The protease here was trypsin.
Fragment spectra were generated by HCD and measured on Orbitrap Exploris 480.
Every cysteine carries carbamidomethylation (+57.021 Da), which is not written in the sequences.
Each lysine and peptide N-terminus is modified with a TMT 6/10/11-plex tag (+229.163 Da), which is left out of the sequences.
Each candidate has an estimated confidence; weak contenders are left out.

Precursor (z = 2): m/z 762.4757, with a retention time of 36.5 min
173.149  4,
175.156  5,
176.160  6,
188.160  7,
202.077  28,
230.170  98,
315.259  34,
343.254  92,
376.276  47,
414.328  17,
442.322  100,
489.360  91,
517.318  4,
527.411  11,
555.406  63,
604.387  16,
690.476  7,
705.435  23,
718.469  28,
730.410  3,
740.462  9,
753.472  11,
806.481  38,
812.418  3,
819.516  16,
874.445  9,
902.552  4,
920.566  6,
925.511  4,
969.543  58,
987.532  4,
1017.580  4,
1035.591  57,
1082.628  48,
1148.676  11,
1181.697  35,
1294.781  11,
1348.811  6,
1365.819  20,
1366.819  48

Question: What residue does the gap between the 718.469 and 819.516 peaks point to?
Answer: The residue mass of threonine (T) is 101.048, which matches the gap of 101.047.

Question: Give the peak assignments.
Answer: y1 +K at 376.276, y2 +I at 489.360, y3 +D at 604.387, y4 +T at 705.435, y5 +T at 806.481, y6 +Y at 969.543, y7 +I at 1082.628, y8 +V at 1181.697, b1 +L at 343.254, b2 +V at 442.322, b3 +I at 555.406, b4 +Y at 718.469, b5 +T at 819.516, b6 +T at 920.566, b7 +D at 1035.591, b8 +I at 1148.676, b6-H2O at 902.552, b7-H2O at 1017.580, a1 at 315.259, a2 at 414.328, a3 at 527.411, a4 at 690.476, precursor-H2O++ at 753.472, cleaved tag at 230.170

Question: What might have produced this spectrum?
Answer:
  LVIYTTDIK - firm

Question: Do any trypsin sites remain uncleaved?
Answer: There are none.

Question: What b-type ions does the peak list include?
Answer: b1, b2, b3, b4, b5, b6, b7 and b8.

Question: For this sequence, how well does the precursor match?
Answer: Error -0.5 ppm vs. calculated m/z 762.4761.

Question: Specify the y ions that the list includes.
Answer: y1, y2, y3, y4, y5, y6, y7 and y8.